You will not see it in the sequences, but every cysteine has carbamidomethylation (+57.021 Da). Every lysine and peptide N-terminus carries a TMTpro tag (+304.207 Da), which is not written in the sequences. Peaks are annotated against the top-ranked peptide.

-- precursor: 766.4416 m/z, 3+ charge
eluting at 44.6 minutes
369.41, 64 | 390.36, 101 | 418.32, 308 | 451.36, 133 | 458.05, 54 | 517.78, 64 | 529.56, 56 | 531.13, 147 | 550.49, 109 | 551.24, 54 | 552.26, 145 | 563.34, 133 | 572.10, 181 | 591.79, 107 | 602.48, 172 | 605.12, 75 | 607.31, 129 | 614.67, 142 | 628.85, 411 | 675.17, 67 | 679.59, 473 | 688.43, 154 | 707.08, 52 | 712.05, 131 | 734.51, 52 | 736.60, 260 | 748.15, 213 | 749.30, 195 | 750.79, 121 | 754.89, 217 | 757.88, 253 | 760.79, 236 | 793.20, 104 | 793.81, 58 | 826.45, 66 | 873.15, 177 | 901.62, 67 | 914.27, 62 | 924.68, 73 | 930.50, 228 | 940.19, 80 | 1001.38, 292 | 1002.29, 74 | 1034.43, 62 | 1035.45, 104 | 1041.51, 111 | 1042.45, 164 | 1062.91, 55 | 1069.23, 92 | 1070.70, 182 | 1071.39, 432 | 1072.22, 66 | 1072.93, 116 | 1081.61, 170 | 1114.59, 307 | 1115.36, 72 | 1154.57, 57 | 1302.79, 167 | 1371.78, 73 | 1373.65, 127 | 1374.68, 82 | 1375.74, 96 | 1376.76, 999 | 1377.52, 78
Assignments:
- y1, 451.36
- y2, 552.26
- y4, 826.45
- y6, 1041.51
- y7, 1154.57
- b1++, 369.41
- b7++, 679.59
- b9++, 793.81
- b8++ or y10-H2O++, 736.60
- parent-H2O+++, 760.79
Likeliest peptide: KAYATITNNCTK (high)
Modifications: only the fixed ones; Chemical formula: C82[13C]21H172N20[15N]6O29S; Theoretical neutral mass: 2296.3031 Da; Protein: Titin (TTN, Q8WZ42); Residues: 26170-26181; Stretches of unproven order: A2-T5

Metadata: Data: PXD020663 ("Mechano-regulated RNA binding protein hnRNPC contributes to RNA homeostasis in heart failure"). The sample under study is from Homo sapiens. Peptides were produced with trypsin as the protease. These are CID spectra acquired on Orbitrap Fusion Lumos. Low-resolution MS/MS; allow 0.5 m/z on fragment masses.